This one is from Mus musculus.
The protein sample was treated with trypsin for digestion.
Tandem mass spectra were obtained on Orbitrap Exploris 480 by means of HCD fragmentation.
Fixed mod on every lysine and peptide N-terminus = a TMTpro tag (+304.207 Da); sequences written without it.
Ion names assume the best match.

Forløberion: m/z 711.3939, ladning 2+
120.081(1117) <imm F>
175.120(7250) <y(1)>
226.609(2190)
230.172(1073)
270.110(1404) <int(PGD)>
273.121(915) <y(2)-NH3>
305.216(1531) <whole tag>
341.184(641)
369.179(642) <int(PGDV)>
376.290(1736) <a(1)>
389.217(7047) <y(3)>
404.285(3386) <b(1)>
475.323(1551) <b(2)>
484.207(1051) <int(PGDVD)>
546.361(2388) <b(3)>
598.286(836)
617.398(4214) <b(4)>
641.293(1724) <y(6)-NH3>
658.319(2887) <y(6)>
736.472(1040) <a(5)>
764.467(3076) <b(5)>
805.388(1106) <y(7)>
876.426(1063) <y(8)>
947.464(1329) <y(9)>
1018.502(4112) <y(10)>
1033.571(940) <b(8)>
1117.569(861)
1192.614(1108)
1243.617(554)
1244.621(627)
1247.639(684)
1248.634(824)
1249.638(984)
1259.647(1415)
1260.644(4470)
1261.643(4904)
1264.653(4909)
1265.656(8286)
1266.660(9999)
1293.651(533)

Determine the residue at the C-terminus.
Arginine (R)

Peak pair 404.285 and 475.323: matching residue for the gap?
It works out to 71.038, which fits alanine (A) (residue mass 71.037).

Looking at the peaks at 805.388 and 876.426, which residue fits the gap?
The observed gap, 71.038, agrees with the residue mass of alanine (A), 71.037.

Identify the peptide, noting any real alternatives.
VAAAFPGDVDR
Confidence: 0.99
Other contenders: none close

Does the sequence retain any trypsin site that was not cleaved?
None present.